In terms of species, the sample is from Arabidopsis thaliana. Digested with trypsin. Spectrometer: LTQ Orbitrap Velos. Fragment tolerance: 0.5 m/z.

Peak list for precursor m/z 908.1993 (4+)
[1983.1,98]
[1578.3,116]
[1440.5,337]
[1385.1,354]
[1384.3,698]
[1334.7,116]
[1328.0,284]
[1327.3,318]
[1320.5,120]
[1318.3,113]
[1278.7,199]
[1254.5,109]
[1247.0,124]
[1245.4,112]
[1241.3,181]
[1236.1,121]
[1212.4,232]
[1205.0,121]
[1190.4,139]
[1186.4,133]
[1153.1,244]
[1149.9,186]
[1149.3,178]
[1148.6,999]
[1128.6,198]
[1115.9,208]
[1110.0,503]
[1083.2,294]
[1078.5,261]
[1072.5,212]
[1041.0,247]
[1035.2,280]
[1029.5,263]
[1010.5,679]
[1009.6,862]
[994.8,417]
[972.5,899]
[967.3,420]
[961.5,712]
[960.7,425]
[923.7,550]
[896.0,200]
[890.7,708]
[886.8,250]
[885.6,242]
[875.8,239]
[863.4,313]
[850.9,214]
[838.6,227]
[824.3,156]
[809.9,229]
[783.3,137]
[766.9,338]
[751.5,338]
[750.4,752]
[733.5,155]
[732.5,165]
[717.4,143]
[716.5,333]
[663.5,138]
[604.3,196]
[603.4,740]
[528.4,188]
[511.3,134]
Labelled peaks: y4-H2O (528.4), y5 (603.4), y5 iso1 (604.3), b6 (716.5), b6 iso1 (717.4), y6-H2O (732.5), y6 (750.4), y6 iso1 (751.5), b15++ (850.9), y7 (863.4), y25+++ (972.5), b22-H2O++ (1245.4), b22++ (1254.5), b23++ (1328.0), b24++ (1384.3), b25++ (1440.5)
Proposed peptide: VLWIGFPPTATQC(+57.02)NDEQ(+0.98)ILHNAM(+15.99)ILFGEIER
Confidence in the match: 20%
Other contenders: VLWIGFPPTATQC(+57.02)NDEQILHN(+0.98)AM(+15.99)ILFGEIER (20%); VLWIGFPPTATQ(+0.98)C(+57.02)NDEQILHNAM(+15.99)ILFGEIER (5%); anything else (55%)
Measured neutral mass: 3628.768 Da